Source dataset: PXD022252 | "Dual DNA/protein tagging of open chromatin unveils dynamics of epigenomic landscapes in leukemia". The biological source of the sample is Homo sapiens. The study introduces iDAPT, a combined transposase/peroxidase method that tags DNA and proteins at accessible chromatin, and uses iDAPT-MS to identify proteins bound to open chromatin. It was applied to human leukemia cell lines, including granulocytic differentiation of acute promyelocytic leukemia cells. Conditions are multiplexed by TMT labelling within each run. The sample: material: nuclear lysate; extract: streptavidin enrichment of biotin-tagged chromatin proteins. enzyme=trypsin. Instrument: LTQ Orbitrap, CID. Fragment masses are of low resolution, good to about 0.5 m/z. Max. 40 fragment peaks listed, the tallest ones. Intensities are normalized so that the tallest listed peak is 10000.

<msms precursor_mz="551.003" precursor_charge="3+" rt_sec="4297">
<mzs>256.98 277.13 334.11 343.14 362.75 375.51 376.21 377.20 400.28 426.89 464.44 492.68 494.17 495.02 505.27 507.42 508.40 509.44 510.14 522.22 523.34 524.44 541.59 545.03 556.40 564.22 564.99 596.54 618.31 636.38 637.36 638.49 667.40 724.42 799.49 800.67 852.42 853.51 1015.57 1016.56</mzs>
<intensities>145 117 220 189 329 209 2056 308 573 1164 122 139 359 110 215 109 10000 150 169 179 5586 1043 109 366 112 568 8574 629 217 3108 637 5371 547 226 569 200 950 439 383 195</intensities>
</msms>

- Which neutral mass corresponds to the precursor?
  1649.987 Da, where the mass equals 3 times (m/z − 1.00728).

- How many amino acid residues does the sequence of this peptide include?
  The peptide has 11 residues.

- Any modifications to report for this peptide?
  Yes, record a TMT 6/10/11-plex tag on the N-terminus and a TMT 6/10/11-plex tag on K11.

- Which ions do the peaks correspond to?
  376.21 y1, 523.34 y2, 636.38 y3, 799.49 y4, 400.28 y4++, 667.40 b5, 334.11 b5++, 724.42 b6, 362.75 b6++, 852.42 b7, 426.89 b7++, 1015.57 b8, 508.40 b8++, 564.99 b9++, 638.49 b10++, 505.27 y2-H2O, 618.31 y3-H2O, 545.03 p-H2O+++, 377.20 y1 13C, 524.44 y2 13C, 637.36 y3 13C, 800.67 y4 13C, 853.51 b7 13C, 1016.56 b8 13C

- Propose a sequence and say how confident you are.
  {"[+229.1629]-LPGVAGQYLFK[+229.1629]": 0.99}

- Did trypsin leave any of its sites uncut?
  The peptide contains none.

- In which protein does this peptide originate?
  RNA N(6)-adenosine-methyltransferase METTL16 (METTL16, Q86W50), residues 507 to 517.

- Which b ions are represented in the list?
  b5, b6, b7, b8, b9 and b10.